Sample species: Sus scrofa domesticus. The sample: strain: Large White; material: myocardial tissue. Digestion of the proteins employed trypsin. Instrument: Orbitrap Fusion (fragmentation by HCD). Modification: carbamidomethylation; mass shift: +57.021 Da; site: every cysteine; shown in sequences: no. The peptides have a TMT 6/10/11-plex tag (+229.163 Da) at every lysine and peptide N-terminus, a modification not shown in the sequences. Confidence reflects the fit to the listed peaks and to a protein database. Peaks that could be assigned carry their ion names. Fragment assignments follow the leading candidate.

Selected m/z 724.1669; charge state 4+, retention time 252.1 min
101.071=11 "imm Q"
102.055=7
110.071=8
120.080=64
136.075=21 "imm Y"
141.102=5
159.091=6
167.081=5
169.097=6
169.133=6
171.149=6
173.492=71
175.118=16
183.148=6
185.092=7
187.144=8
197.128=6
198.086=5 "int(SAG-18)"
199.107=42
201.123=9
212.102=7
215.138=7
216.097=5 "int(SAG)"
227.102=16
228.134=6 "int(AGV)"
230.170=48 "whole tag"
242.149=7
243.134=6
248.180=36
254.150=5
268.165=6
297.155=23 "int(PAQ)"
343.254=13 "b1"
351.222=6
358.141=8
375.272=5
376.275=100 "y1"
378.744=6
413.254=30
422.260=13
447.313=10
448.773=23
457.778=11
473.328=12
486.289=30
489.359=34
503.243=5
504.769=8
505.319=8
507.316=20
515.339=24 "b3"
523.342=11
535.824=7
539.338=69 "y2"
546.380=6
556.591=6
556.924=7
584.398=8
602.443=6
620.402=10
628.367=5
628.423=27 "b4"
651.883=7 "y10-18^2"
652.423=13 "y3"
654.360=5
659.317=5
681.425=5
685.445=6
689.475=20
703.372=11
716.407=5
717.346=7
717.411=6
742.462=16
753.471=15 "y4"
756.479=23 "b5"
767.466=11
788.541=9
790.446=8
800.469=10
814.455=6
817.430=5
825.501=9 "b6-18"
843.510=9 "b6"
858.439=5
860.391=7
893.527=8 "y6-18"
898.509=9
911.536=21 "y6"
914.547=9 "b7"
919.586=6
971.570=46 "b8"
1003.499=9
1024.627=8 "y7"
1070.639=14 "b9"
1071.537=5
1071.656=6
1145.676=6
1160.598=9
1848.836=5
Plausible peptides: {"ITALQSAGVVVSMSPAQLGTTIYK": "99%"}
Mods: only the fixed ones | Precursor error: -0.5 ppm | Share of listed intensity explained: 38% | Backbone bonds with an ion: 14 of 23 | From protein: Succinate--CoA ligase [ADP/GDP-forming] subunit alpha, mitochondrial (SUCLG1, O19069) | Taxon: Sus scrofa | Residues the ladder does not order: T2-A3, V10-Q17, G19-T20